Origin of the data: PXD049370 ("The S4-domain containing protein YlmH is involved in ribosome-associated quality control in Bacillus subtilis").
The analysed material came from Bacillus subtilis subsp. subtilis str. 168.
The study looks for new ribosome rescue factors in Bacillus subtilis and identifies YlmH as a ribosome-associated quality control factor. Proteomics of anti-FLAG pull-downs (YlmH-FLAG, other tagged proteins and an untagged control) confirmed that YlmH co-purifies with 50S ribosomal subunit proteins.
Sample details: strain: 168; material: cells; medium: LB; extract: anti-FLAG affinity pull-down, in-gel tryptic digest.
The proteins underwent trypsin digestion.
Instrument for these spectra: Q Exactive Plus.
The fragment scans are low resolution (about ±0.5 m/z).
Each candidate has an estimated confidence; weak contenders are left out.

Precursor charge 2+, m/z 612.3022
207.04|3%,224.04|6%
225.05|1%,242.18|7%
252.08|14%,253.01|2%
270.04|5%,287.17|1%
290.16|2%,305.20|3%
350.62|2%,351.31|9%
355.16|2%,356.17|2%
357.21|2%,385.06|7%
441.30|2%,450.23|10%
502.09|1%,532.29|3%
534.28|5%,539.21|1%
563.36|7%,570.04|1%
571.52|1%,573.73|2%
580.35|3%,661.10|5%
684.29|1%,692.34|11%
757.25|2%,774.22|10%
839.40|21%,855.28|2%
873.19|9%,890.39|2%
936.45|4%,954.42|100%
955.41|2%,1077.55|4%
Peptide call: (ac)-NIDFEIVGM(ox)K - 0.80
Measured neutral mass: 1222.590 Da
Identified fragments: 351.31 = y3 +GM(ox)K | 450.23 = y4 +V | 563.36 = y5 +I | 692.34 = y6 +E | 839.40 = y7 +F | 954.42 = y8 +D | 534.28 = y9²⁺ +I | 270.04 = b2 +(ac)-NI | 385.06 = b3 +D | 532.29 = b4 +F | 661.10 = b5 +E | 774.22 = b6 +I | 873.19 = b7 +V | 1077.55 = b9 +GM(ox) | 936.45 = y8-H2O | 252.08 = b2-H2O | 855.28 = b7-H2O | 242.18 = a2 | 357.21 = a3 | 955.41 = y8+i